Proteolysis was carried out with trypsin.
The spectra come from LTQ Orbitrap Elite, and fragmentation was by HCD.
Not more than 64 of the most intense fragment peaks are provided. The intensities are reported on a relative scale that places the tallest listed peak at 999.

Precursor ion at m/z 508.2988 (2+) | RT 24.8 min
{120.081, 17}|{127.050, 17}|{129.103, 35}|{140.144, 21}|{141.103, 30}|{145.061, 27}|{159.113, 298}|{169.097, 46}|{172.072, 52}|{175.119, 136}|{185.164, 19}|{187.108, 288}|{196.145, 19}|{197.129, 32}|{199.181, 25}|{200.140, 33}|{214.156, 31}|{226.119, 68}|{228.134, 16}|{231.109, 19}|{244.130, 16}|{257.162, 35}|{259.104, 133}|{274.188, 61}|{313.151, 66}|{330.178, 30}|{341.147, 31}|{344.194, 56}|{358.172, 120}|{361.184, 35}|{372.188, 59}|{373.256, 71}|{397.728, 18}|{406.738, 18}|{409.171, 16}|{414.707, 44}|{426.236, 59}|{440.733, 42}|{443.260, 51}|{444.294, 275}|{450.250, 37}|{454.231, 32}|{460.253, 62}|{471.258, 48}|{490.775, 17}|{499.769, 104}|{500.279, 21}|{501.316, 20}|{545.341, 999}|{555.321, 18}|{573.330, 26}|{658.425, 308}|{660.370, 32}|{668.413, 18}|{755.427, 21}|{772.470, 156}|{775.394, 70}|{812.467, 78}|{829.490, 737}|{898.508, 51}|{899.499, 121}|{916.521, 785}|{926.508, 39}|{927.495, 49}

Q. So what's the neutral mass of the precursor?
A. From (m/z − 1.00728) × 2 we get 1014.583 Da.

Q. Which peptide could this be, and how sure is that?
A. VSGNITAVVR 99%

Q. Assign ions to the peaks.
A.
m/z 545.341: y5
m/z 916.521: y9
m/z 829.490: y8
m/z 658.425: y6
m/z 159.113: a2
m/z 187.108: b2
m/z 444.294: y4
m/z 772.470: y7
m/z 175.119: y1
m/z 259.104: int(SGN)
m/z 899.499: y9-NH3
m/z 358.172: b4
m/z 812.467: y8-NH3
m/z 373.256: y3
m/z 226.119: b3-H2O
m/z 274.188: y2
m/z 372.188: int(SGNI)
m/z 172.072: int(GN)
m/z 443.260: a5
m/z 898.508: y9-H2O
m/z 471.258: b5
m/z 169.097: b2-H2O
m/z 450.250: y9-NH3++
m/z 257.162: y2-NH3
m/z 200.140: int(NI-CO)
m/z 454.231: b5-NH3
m/z 341.147: b4-NH3
m/z 330.178: a4
m/z 145.061: int(SG)
m/z 406.738: y8-NH3++
m/z 127.050: int(SG-H2O)
m/z 228.134: int(NI)
m/z 244.130: b3

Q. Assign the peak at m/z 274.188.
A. At m/z 274.188 the ion is y2, which denotes the last 2 residues (VR), charge 1+.

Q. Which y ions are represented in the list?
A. y1, y2, y3, y4, y5, y6, y7, y8 and y9.

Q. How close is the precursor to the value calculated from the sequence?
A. Expected m/z 508.2984; deviation +0.8 ppm.

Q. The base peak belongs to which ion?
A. m/z 545.341 is due to y5, that is, the last 5 residues (TAVVR), charge 1+.